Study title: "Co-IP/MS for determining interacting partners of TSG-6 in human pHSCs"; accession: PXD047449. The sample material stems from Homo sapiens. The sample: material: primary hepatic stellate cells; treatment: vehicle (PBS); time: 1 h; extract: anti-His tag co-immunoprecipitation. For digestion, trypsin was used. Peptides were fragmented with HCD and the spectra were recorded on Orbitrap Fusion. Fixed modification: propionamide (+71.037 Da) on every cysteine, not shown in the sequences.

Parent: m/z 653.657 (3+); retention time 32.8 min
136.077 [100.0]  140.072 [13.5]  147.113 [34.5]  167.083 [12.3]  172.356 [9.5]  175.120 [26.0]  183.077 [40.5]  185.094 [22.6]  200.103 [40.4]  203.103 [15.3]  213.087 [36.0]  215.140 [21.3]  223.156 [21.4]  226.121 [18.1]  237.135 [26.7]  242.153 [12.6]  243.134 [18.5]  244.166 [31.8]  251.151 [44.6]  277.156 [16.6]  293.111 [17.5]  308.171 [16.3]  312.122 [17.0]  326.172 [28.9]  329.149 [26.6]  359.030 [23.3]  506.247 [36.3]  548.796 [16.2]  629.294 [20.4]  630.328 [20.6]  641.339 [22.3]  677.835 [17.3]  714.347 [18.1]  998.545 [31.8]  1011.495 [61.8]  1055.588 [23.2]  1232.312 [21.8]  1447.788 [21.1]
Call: AQEYLETLPSGEHSGVNK
Probability correct: 90%
Not ruled out: none in contention
PTMs: none
Elemental formula: C84H131N23O31
Calculated monoisotopic mass: 1957.9381 Da
Bonds covered: 6 of 17
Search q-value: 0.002
Protein: DENN domain-containing protein 2A (DENND2A, Q9ULE3)
Neutral mass: 1957.949 Da
Residues whose order the peaks leave open: A1-Q2, Y4-L5, E6-L8, P9-E12, H13-N17
Marked peaks:
147.113 → y_1
641.339 → y_6
1011.495 → y_10
506.247 → y_10²⁺
677.835 → y_13²⁺
200.103 → b_2
329.149 → b_3
183.077 → b_2-NH3
312.122 → b_3-NH3
136.077 → imm Y